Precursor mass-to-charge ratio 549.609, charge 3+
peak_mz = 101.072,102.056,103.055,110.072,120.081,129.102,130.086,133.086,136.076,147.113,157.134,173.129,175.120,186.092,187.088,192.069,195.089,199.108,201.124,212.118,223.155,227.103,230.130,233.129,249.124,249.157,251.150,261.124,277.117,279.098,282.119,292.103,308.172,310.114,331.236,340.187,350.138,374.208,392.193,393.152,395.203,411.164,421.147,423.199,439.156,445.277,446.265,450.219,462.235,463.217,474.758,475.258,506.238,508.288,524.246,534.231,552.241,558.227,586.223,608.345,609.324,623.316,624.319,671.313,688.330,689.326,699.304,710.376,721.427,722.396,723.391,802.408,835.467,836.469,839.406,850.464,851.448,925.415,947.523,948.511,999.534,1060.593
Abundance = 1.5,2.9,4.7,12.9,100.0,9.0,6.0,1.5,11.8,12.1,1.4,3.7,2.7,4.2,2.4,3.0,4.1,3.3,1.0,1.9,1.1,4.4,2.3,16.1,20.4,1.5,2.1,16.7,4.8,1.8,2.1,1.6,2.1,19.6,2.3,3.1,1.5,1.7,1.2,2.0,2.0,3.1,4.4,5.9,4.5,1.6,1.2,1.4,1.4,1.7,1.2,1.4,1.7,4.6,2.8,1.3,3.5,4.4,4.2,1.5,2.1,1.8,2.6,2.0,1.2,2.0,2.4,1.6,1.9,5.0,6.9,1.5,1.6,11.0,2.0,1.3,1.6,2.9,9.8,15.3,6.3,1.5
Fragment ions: {"120.081": "imm. F", "249.124": "a2", "310.114": "int(DGH)", "948.511": "y8", "110.072": "imm. H", "147.113": "y1", "136.076": "imm. Y", "129.102": "y1-H2O", "130.086": "y1-NH3", "423.199": "int(DGHL)", "722.396": "y6", "277.117": "b2", "439.156": "int(EDGH)", "227.103": "int(PE)", "558.227": "a5", "586.223": "b5", "195.089": "int(GH)", "199.108": "int(PE-CO)", "340.187": "int(LPE)", "925.415": "b8", "102.056": "imm. E", "699.304": "b6", "331.236": "y3", "251.150": "int(HL)", "308.172": "int(GHL)", "609.324": "y5", "671.313": "a6", "279.098": "int(YN[+0.9840])", "463.217": "int(IYN[+0.9840]A)", "851.448": "y7", "350.138": "int(YN[+0.9840]A)", "475.258": "y8^2+ isotope", "474.758": "y8^2+", "446.265": "y4", "223.155": "int(HL-CO)"}
Best match: FEDGHLPEIYN[+0.9840]AIK
Probability: 90%
Other contenders: none close
Modifications: deamidation on N11; Formula: C76H111N17O24; Bond coverage: 9 of 13; Order not shown by the fragments: F1-E2, D3-H5, A12-I13

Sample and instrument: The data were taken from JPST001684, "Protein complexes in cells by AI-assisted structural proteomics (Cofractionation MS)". Sample from Bacillus subtilis subsp. subtilis str. 168. Proteolytic enzyme: trypsin. Acquisition instrument: Q Exactive.